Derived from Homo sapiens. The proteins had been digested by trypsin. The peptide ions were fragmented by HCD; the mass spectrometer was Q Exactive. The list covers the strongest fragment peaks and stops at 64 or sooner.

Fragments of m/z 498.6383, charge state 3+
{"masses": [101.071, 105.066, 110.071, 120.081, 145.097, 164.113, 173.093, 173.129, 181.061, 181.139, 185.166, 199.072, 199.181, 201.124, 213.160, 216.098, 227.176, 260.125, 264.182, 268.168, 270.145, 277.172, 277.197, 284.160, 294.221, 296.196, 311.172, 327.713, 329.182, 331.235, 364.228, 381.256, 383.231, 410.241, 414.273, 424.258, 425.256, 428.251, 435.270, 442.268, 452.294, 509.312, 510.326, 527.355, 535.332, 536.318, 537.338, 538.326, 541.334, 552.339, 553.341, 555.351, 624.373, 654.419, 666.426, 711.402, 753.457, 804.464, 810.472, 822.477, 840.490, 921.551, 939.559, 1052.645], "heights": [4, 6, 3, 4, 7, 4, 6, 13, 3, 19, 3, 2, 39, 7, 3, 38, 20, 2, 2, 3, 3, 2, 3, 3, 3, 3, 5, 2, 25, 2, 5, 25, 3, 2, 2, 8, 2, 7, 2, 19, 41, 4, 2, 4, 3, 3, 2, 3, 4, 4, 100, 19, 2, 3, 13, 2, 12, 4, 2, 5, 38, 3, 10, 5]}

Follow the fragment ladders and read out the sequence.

The precursor appears at m/z 498.6383 with charge 3+; its neutral mass is 1492.893 Da.

With water plus a proton (19.018) as the starting point, the y ladder from the C-terminus reads:
y1 181.139: +162.121 = R(+6.02)
y2 294.221: +113.082 = L/I
y3 381.256: +87.035 = S
y4 452.294: +71.038 = A
y5 553.341: +101.047 = T
y6 666.426: +113.085 = L/I
y7 753.457: +87.031 = S
y8 840.490: +87.033 = S
y9 939.559: +99.069 = V
y10 1052.645: +113.086 = L/I
Beyond the last y ion, up to the whole peptide (MH+): 441.26 = residues left unassigned

b series, N-terminal end first, starting from the mass of a proton (1.007):
b2 227.176: +226.169 = a gap consistent with L/I + L/I
b4 442.268: +215.092 = a mass that would fit N + T, or Q + S
b5 555.351: +113.083 = L/I
b6 654.419: +99.068 = V

Partial sequence: <226.169><215.092>LVSSLTASLR(+6). Leu and Ile weigh the same, so both are written L.

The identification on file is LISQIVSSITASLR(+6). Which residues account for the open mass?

Gap 226.169 -> LI (226.168)
Gap 215.092 -> SQ (215.091)
Total: 1492.892 Da calculated, 1492.893 Da from the precursor.

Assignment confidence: 99%
Labelled peaks: immonium Q at 101.071, internal TA-CO at 145.097, y1-NH3 at 164.113, internal TA at 173.093, internal IS-CO at 173.129, y1 at 181.139, internal IV-CO at 185.166, a2 at 199.181, internal IS at 201.124, internal IV at 213.160, internal SQ at 216.098, b2 at 227.176, internal TAS at 260.125, y5-H2O++ at 268.168, y5++ at 277.172, y2-NH3 at 277.197, y2 at 294.221, b3-H2O at 296.196, internal ISQ-H2O at 311.172, internal ISQ at 329.182, y3-NH3 at 364.228, y3 at 381.256, a4 at 414.273, b4-H2O at 424.258, internal SQIV at 428.251, y4-NH3 at 435.270, b4 at 442.268, y4 at 452.294, a5 at 527.355, y5-H2O at 535.332, y5-NH3 at 536.318, b5-H2O at 537.338, b5-NH3 at 538.326, y5 at 553.341, b5 at 555.351, b6 at 654.419, y6 at 666.426, y7 at 753.457, b8-H2O at 810.472, y8-H2O at 822.477, y8 at 840.490, y9-H2O at 921.551, y9 at 939.559, y10 at 1052.645